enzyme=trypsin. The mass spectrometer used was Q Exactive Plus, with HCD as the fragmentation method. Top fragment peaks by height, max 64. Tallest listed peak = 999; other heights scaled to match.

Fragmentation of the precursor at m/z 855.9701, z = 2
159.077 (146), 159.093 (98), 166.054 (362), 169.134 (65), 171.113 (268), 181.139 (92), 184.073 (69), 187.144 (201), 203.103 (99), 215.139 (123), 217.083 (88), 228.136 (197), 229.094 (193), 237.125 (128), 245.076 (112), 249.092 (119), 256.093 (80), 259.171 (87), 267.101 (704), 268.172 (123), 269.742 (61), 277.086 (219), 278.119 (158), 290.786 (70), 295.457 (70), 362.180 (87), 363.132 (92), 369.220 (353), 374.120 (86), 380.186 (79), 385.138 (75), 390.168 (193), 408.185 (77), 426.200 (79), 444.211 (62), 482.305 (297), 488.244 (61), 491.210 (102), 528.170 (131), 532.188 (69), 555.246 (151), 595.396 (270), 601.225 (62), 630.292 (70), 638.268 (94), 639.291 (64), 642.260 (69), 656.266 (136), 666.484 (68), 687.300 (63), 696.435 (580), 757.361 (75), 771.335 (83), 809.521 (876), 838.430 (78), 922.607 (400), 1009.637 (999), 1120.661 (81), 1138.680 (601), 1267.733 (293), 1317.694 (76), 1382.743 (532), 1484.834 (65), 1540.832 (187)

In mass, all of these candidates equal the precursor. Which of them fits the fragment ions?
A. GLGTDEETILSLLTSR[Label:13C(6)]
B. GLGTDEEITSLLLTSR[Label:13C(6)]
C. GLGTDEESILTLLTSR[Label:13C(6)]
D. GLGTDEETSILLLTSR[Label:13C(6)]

(C)

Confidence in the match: 0.99
Peak identities: 159.077 internal-GT; 171.113 b2; 181.139 y1; 187.144 internal-LT-CO; 215.139 internal-LT; 217.083 internal-TD; 228.136 b3; 245.076 internal-DE; 268.172 y2; 369.220 y3; 374.120 internal-DEE; 426.200 b5-H2O; 444.211 b5; 482.305 y4; 555.246 b6-H2O; 595.396 y5; 696.435 y6; 809.521 y7; 922.607 y8; 1009.637 y9; 1120.661 y10-H2O; 1138.680 y10; 1267.733 y11; 1382.743 y12; 1540.832 y14